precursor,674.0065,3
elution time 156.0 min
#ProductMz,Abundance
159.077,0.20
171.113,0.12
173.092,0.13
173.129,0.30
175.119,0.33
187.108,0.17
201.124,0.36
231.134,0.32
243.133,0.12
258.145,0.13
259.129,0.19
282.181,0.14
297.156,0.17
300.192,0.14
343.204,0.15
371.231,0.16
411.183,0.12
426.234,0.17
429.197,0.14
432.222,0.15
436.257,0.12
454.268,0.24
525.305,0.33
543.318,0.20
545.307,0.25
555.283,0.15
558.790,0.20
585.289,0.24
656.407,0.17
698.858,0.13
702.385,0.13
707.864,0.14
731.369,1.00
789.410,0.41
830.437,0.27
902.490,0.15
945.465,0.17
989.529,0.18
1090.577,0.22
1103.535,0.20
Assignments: y1 = 175.12, y3 = 432.22, y4 = 545.31, y6 = 731.37, y7 = 830.44, y8 = 945.47, y10 = 1103.54, y13 2+ = 707.86, b2 = 159.08, b3 = 258.15, y13-H2O 2+ = 698.86, b4-H2O = 297.16, int(PTLGTD) = 585.29
Call: SAVGYQPTLGTDVGELQER
Conf.: almost certain
PTMs: none; Chemical formula: C86H138N24O32; Mass error: +3.3 ppm; Explained intensity: 39%; Precursor neutral mass: 2018.998 Da; Specificity: one end was not made by the enzyme; Residues the ladder does not order: S1-A2, G4-Q6, P7-L9, G10-T11, G14-E15, Q17-E18

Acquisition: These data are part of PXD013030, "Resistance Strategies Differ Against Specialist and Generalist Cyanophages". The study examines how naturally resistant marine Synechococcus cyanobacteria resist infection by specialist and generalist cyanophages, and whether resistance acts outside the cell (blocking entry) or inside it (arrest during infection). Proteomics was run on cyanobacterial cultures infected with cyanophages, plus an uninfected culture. The sample: organism: Synechococcus; treatment: cyanophage infection. enzyme=trypsin. Instrument used: Q Exactive. Fragmentation used: HCD.